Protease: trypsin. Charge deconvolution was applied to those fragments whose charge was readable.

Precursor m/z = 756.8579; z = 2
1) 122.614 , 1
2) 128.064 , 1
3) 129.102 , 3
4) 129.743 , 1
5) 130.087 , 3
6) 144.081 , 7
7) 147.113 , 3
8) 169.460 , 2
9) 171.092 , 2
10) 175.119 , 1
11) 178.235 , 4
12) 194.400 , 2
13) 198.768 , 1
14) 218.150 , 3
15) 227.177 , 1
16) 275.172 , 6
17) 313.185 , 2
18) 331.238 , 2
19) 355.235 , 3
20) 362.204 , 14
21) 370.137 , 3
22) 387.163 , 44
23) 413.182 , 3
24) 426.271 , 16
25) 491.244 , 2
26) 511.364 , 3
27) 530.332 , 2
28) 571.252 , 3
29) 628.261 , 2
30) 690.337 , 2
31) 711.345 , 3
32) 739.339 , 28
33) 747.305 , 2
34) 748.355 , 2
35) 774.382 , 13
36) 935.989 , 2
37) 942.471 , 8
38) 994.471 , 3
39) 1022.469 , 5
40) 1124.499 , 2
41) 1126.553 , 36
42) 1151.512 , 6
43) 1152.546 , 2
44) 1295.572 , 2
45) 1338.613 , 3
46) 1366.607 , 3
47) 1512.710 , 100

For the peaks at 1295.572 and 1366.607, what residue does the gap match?
The interval measures 71.035 and matches alanine (A), residue mass 71.037.

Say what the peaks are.
147.113: y1 +K, 218.150: y2 +A, 275.172: y3 +G, 362.204: y4 +S, 491.244: y5 +E, 774.382: y7 +PW, 942.471: y9 +PA, 1126.553: y11 +PS, 387.163: b3 +RDD, 571.252: b5 +PS, 739.339: b7 +PA, 1022.469: b9 +PW, 1151.512: b10 +E, 1295.572: b12 +SG, 1366.607: b13 +A, 129.102: y1-H2O, 130.087: y1-NH3, 1338.613: y13-H2O, 370.137: b3-NH3, 711.345: a7, 994.471: a9, 1512.710: parent, 413.182: int(PWE)

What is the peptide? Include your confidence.
RDDPSPAPWESGAK
Confidence in the match: very strong

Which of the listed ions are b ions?
b3, b5, b7, b9, b10, b12 and b13.

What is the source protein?
RING-type E3 ubiquitin transferase (LOC113504135, A0A7E5WMW4, Trichoplusia ni), residues 629 to 642.

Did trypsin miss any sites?
1 skipped, after R1.

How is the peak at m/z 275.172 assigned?
Ion y3 is the peak at m/z 275.172: the last 3 residues (GAK), charge 1+.